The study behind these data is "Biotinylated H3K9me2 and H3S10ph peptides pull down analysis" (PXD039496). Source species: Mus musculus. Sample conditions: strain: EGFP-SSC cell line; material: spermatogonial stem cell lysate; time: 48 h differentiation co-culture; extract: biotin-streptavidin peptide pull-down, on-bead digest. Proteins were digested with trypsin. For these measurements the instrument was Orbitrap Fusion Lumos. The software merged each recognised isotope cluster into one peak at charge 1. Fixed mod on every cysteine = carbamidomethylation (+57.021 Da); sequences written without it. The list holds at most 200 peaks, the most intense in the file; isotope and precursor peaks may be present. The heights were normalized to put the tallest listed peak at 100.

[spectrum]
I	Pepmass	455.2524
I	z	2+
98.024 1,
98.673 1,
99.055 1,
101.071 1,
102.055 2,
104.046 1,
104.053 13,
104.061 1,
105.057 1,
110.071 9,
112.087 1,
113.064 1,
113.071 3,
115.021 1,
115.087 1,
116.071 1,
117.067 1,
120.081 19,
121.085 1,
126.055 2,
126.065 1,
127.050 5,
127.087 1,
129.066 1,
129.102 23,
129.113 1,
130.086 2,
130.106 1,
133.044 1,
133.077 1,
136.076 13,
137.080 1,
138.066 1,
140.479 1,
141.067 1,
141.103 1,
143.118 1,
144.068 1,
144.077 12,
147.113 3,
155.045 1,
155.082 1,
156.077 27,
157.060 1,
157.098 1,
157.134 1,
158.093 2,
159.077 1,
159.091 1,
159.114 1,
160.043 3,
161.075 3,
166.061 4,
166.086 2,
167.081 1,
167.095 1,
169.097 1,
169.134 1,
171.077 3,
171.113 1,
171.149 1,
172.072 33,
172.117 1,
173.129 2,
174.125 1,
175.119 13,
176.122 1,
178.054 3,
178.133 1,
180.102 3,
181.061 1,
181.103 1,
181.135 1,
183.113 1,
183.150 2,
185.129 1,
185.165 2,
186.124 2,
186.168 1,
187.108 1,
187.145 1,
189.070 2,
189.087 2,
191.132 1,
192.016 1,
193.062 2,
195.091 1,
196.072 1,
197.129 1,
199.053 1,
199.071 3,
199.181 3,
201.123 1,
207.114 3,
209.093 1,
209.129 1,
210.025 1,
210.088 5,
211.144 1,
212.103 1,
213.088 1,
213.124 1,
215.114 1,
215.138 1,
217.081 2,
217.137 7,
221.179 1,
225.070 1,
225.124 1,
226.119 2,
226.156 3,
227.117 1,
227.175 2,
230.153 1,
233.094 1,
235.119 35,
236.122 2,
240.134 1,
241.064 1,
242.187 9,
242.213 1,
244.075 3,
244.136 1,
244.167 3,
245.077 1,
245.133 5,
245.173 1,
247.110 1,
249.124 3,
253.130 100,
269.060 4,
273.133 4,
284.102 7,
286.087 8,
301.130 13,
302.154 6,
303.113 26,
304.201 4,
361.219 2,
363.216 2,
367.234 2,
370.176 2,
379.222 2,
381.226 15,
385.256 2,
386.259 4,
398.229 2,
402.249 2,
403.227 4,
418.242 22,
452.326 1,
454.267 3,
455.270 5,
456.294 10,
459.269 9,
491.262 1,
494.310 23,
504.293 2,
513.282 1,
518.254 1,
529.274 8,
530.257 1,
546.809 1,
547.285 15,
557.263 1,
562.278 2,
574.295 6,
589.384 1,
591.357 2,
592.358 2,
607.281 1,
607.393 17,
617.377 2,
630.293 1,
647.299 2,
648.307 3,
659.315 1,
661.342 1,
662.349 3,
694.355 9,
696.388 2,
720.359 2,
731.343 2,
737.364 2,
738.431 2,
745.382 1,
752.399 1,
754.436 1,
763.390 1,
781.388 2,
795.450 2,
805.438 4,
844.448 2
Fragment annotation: 104.053 is M immonium; 105.057 is M immonium isotope; 110.071 is H immonium; 138.066 is y1-H2O; 144.077 is a2; 155.045 is b2-NH3; 156.077 is y1; 161.075 is internal GM-CO; 172.072 is b2; 189.070 is internal GM; 199.181 is internal IL-CO; 217.137 is internal MI-CO; 226.156 is internal KP; 227.175 is internal IL; 235.119 is y2-H2O; 236.122 is y2-H2O isotope; 242.187 is internal LK; 245.133 is internal MI; 253.130 is y2; 286.087 is b3-NH3; 302.154 is internal GMI; 303.113 is b3; 304.201 is y5++; 363.216 is y3-H2O; 381.226 is y3; 398.229 is y7++; 452.326 is internal ILKP; 494.310 is y4; 607.393 is y5; 738.431 is y6; 754.436 is b7; 795.450 is y7
Top hit: NGMILKPH, 99%
Error: +0.0 ppm
Matched intensity: 50%
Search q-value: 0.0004
Order taken from the database: none